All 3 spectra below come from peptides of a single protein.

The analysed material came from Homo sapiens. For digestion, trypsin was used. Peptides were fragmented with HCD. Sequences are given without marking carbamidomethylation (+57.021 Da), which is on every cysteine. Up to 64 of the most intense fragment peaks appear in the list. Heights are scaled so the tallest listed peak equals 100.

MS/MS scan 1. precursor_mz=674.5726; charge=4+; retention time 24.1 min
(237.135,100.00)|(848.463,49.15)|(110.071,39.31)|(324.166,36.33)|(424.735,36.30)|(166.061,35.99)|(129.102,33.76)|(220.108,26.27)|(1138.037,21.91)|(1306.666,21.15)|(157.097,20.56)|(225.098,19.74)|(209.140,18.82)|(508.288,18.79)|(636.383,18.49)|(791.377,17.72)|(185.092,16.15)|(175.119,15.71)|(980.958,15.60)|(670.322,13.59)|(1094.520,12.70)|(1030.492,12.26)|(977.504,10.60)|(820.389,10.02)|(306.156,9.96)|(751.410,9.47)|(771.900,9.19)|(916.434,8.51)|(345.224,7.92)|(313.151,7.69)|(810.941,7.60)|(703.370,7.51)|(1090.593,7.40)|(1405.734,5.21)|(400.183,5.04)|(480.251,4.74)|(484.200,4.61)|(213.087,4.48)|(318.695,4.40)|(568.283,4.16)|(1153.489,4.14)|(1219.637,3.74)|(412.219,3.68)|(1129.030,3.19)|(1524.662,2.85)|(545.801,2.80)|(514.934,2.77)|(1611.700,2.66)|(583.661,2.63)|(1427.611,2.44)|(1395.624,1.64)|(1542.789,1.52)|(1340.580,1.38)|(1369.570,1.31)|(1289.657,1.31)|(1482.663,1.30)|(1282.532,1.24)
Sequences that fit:
  VHSPSGAVEECHVSELEPDKYAVR (prob. 0.99)
Identified fragments:
  175.119 y1
  345.224 y3
  508.288 y4
  636.383 y5
  318.695 y5²⁺
  751.410 y6
  848.463 y7
  424.735 y7²⁺
  977.504 y8
  1090.593 y9
  545.801 y9²⁺
  1219.637 y10
  1306.666 y11
  1405.734 y12
  703.370 y12²⁺
  1542.789 y13
  771.900 y13²⁺
  514.934 y13³⁺
  568.283 y14³⁺
  916.434 y15²⁺
  980.958 y16²⁺
  1030.492 y17²⁺
  1138.037 y20²⁺
  791.377 y21³⁺
  820.389 y22³⁺
  237.135 b2
  324.166 b3
  1153.489 b11
  480.251 y8-H2O²⁺
  1129.030 y20-H2O²⁺
  306.156 b3-H2O
  209.140 a2
  670.322 p-NH3⁴⁺
  157.097 internal SP-CO
  185.092 internal SP
  213.087 internal PD
  225.098 internal HS
  313.151 internal PSGA
  412.219 internal PSGAV
  484.200 internal CHVS
  110.071 H immonium

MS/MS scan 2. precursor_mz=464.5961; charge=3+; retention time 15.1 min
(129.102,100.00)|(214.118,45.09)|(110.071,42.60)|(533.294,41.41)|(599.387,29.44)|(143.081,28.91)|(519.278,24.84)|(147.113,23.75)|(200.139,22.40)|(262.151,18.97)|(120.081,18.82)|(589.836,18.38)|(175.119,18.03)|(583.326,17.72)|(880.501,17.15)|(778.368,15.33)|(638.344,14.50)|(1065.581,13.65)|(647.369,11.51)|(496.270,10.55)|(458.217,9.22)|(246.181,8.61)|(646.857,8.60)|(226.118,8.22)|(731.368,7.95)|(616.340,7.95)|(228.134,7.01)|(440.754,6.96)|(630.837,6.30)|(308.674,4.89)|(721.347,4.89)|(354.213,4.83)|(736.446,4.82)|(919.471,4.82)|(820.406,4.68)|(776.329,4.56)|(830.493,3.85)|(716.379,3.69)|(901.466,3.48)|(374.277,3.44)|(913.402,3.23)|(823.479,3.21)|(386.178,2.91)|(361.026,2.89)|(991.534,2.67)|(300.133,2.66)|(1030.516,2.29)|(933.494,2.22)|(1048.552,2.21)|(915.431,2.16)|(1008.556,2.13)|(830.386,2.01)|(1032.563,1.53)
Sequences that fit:
  VNIGQGSHPQKVK (prob. 0.99)
Identified fragments:
  147.113 y1
  246.181 y2
  374.277 y3
  599.387 y5
  736.446 y6
  823.479 y7
  880.501 y8
  440.754 y8²⁺
  1008.556 y9
  1065.581 y10
  533.294 y10²⁺
  589.836 y11²⁺
  646.857 y12²⁺
  214.118 b2
  129.102 y1-H2O
  991.534 y9-NH3
  496.270 y9-NH3²⁺
  1048.552 y10-NH3
  638.344 y12-NH3²⁺
  200.139 internal NI-CO
  226.118 internal PQ
  228.134 internal NI
  354.213 internal PQK
  110.071 H immonium

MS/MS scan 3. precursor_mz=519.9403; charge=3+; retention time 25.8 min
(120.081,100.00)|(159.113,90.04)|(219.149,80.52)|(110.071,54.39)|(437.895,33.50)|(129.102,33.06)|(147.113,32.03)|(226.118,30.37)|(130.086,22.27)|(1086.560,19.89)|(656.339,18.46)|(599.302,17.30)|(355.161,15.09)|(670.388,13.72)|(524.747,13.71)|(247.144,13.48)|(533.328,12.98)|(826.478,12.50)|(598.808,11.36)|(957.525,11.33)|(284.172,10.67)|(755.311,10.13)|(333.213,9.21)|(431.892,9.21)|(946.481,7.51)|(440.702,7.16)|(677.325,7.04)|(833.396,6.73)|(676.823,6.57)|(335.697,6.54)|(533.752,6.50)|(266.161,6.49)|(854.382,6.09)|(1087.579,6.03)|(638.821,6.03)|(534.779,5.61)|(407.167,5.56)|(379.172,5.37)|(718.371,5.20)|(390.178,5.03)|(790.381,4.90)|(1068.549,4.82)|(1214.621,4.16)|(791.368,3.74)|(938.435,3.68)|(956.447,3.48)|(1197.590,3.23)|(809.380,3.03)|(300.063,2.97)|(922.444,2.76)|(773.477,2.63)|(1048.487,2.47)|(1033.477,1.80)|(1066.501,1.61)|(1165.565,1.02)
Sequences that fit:
  FVPQEMGVHTVSVK (prob. 0.99)
Identified fragments:
  147.113 y1
  333.213 y3
  533.328 y5
  670.388 y6
  335.697 y6²⁺
  826.478 y8
  957.525 y9
  1086.560 y10
  1214.621 y11
  656.339 y12²⁺
  437.895 y12³⁺
  247.144 b2
  129.102 y1-H2O
  130.086 y1-NH3
  1068.549 y10-H2O
  534.779 y10-H2O²⁺
  1197.590 y11-NH3
  598.808 y11-H2O²⁺
  599.302 y11-NH3²⁺
  219.149 a2
  226.118 internal PQ
  355.161 internal PQE
  110.071 H immonium
  120.081 F immonium

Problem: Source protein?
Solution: Filamin-B (FLNB, O75369).